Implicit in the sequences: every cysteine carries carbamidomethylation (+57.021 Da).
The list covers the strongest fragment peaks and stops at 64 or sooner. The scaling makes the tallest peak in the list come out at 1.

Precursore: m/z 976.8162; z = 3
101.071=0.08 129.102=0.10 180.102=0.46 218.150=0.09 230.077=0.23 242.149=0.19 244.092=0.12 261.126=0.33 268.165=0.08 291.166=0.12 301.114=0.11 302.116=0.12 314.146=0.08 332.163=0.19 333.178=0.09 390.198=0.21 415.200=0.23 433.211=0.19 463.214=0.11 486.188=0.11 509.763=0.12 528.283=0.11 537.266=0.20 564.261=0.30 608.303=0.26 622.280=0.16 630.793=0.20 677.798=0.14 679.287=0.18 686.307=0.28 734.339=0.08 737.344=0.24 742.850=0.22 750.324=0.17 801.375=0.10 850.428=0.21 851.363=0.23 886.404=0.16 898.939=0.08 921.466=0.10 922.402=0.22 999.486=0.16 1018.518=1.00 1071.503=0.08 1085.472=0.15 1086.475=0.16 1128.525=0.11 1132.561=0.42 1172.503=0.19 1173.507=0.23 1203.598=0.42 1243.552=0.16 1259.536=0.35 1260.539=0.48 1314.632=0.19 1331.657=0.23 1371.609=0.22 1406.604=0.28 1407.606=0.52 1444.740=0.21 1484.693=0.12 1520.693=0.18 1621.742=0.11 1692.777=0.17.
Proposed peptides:
1. DNANANKGTLEDQIIQANPALEAFGN(deam)AK 99%
Calculated monoisotopic mass: 2927.4261 Da
Share of listed intensity explained: 52%
Backbone bonds with an ion: 21 of 27
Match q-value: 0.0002
Taxon: Homo sapiens
Neutral mass: 2927.427 Da
Residues whose order the peaks leave open: D1-N2, N4-A5, N6-T9, A27-K28
Identified fragments: y10 1018.52, y11 1132.56, y12 1203.60, b13 2+ 686.31, y6 608.30, y7 737.34, y13 1331.66, b2 230.08, b14 2+ 742.85, b13 1371.61, y14 1444.74, y4 390.20, y8 850.43, y5 537.27, int. QI 242.15, y13-NH3 1314.63, b10 999.49, b9 886.40, b12 2+ 622.28, b12 1243.55, b13-NH3 2+ 677.80, b14 1484.69, y10 2+ 509.76, int. DQ 244.09, b3 301.11, b5 486.19, b11 1128.53, y9 921.47, y1-H2O 129.10, y3 333.18, y2 218.15, Q immonium 101.07, b14-NH3 2+ 734.34, b17 2+ 898.94, int. QAN 314.15

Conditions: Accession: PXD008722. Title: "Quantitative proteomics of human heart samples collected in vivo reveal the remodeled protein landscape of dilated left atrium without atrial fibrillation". Organism: Homo sapiens. Recorded for this sample: material: right atrium biopsy; clinical group: mitral valve regurgitation; fraction: 11. Proteolysis: trypsin. The mass spectrometer used was Q Exactive, with HCD as the fragmentation method.